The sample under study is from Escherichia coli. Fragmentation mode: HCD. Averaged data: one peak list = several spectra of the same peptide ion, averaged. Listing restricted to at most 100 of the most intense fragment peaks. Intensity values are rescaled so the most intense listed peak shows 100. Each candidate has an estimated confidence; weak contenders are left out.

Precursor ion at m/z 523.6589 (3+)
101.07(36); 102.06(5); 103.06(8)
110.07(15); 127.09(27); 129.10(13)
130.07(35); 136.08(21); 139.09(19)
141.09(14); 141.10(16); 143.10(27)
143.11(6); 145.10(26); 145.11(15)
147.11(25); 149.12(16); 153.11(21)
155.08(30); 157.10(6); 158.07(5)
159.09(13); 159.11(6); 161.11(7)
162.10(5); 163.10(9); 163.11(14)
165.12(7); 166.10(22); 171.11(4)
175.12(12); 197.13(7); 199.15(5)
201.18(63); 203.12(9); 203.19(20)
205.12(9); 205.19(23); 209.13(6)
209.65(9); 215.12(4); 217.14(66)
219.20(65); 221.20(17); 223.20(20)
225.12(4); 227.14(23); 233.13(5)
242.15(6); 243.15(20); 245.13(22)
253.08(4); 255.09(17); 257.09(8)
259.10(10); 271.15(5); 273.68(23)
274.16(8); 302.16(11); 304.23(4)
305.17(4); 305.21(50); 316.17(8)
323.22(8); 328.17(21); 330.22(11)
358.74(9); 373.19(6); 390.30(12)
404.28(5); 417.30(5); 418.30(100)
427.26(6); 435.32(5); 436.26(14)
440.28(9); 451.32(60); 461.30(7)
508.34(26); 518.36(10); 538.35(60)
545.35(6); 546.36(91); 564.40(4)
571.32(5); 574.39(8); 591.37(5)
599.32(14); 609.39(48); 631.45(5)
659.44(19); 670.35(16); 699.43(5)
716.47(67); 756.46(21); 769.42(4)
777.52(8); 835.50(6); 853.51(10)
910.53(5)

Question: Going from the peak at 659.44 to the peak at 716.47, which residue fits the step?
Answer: Gap of 57.03 observed, consistent with residue mass 57.02 for glycine (G).

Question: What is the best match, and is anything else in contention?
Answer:
#1 (itraq8)-IQLGPFASK(itraq8) (confidence 0.99)

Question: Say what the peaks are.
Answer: 101.07 is immonium Q, 302.16 is internal GPF, 305.21 is cleaved tag, 316.17 is internal PFA, 373.19 is internal GPFA, 390.30 is a1, 418.30 is b1, 427.26 is y5++, 451.32 is y1, 518.36 is a2, 538.35 is y2, 546.36 is b2, 591.37 is y3-H2O, 609.39 is y3, 631.45 is a3, 659.44 is b3, 699.43 is b4-NH3, 716.47 is b4, 756.46 is y4, 835.50 is y5-H2O, 853.51 is y5, 910.53 is y6

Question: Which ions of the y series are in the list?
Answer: y1, y2, y3, y4, y5 and y6.

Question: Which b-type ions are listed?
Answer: b1, b2, b3 and b4.